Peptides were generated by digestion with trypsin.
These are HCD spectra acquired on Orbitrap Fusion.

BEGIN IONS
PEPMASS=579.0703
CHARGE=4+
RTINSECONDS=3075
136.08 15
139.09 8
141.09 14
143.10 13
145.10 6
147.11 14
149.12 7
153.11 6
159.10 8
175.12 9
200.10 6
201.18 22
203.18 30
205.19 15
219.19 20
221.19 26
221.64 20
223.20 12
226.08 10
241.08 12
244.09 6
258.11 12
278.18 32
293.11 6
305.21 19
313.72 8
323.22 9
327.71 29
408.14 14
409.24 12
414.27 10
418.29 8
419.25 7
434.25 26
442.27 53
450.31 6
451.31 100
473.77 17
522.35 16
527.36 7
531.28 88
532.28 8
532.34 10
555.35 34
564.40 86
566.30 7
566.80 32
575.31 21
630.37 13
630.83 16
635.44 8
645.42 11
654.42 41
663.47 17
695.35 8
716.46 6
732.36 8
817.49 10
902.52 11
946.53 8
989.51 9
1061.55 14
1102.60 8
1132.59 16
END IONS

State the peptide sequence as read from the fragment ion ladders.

The precursor appears at m/z 579.0703 with charge 4+; its neutral mass is 2312.252 Da.

With water plus a proton (19.018) as the starting point, the y ladder from the C-terminus reads:
y1 451.31: +432.29 = K(+304.21)
y2 564.40: +113.09 = L/I
y3 663.47: +99.07 = V
Last y ion to whole peptide (MH+): 1649.79 = a gap, left open

b series read N-terminus first; origin at a proton (1.007):
b1 442.27: +441.26 = H with the terminal +304.21
b2 555.35: +113.08 = L/I
b3 654.42: +99.07 = V
b4 817.49: +163.07 = Y
b5 946.53: +129.04 = E
b6 1061.55: +115.02 = D
b7 1132.59: +71.04 = A

Joining the ladders at b 1132.59 and y 663.47: 518.21 = a gap, left open

Putting the steps together: (itraq8)-HLVYEDA[518.21]VLK(itraq8). This is not a full sequence. L stands for leucine or isoleucine, which have the same mass.

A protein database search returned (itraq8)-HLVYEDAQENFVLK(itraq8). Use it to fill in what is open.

The gap of 518.21 is QENF, calculated 518.213.
Peptide mass: 2312.263 Da (calculated).

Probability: 0.99
Peak identities: 451.31 [y1], 531.28 [b6^2], 564.40 [y2], 442.27 [b1], 654.42 [b3], 555.35 [b2], 566.80 [b7^2], 278.18 [b2^2], 327.71 [b3^2], 221.64 [b1^2], 663.47 [y3], 473.77 [b5^2], 630.83 [b8^2], 1132.59 [b7], 136.08 [Y immonium], 408.14 [internal YED], 1061.55 [b6], 409.24 [b4^2], 258.11 [internal QE], 226.08 [internal EN-18], 817.49 [b4], 414.27 [a1], 695.35 [b9^2], 946.53 [b5], 527.36 [a2], 200.10 [internal AQ], 244.09 [internal EN], 293.11 [internal YE]